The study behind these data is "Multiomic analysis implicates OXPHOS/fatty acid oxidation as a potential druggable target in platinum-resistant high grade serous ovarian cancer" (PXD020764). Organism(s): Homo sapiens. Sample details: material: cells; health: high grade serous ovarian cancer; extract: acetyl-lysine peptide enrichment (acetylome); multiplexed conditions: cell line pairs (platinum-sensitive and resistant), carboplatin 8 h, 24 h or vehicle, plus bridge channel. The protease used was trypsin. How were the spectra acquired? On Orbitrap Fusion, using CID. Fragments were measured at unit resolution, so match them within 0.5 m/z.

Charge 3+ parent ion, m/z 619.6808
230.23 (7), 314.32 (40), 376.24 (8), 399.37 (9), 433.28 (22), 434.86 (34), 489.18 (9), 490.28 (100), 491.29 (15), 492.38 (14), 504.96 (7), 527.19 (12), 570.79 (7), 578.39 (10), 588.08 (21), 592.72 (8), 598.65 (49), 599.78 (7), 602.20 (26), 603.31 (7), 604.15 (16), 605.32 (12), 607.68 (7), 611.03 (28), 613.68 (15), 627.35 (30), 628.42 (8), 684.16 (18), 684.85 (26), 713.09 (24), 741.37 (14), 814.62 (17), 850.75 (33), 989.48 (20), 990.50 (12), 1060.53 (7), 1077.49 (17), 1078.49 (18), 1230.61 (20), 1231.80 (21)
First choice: [TMT6plex]-PAEFTVDAK[Acetyl]HGGK[TMT6plex] 99%
Modified residues: a TMT 6/10/11-plex tag on the N-terminus, acetylation on K9 and a TMT 6/10/11-plex tag on K13; Theoretical neutral mass: 1856.0198 Da; Mass error: +0.4 ppm; Explained intensity: 55%; Bonds covered: 8 of 12; Protein match: Filamin-A (FLNA, P21333); Residues: 692-704; Species: Homo sapiens; Measured neutral mass: 1856.021 Da
Interpreted peaks: 314.32 = y(4)^2; 376.24 = y(1); 399.37 = y(5)^2; 433.28 = y(2); 434.86 = y(6)^2; 490.28 = y(3); 491.29 = y(3) M+1; 527.19 = b(3); 592.72 = y(9)^2; 613.68 = precursor-18^3; 627.35 = y(4); 628.42 = y(4) M+1; 684.85 = b(10)^2; 713.09 = b(11)^2; 741.37 = b(12)^2; 989.48 = b(7); 990.50 = b(7) M+1; 1060.53 = b(8); 1230.61 = b(9)